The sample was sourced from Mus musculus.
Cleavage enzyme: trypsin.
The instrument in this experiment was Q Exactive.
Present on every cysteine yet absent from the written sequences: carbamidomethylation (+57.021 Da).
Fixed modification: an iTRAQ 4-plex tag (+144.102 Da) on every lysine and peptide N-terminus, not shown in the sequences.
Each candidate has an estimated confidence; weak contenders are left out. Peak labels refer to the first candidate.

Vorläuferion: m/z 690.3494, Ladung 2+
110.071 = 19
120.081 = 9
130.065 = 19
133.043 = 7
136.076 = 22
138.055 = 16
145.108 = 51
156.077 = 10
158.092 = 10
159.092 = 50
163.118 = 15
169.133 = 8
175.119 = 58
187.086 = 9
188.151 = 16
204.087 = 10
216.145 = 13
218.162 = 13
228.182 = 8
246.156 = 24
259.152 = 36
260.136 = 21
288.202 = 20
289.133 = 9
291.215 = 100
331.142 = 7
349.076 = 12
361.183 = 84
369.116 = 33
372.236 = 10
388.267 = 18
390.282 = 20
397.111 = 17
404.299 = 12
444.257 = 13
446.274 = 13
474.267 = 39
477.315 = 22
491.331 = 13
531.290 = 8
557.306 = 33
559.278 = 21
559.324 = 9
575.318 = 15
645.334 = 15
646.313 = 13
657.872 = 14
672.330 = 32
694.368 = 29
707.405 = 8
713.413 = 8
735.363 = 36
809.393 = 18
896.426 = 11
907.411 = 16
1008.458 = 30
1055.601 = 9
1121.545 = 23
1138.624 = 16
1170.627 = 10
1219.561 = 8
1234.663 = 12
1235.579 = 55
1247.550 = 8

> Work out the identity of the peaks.
133.043 imm C(cam)
145.108 intact tag
158.092 y1-NH3
175.119 y1
259.152 b1
289.133 y2-NH3
372.236 b2
645.334 b5
735.363 y6
907.411 y8
1008.458 y9
1121.545 y10

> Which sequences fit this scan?
NLTGDVCAVMR
Assignment confidence: confident
Alternative assignments: none

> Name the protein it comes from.
SWI/SNF complex subunit SMARCC1 (Smarcc1, P97496), residues 513 to 523.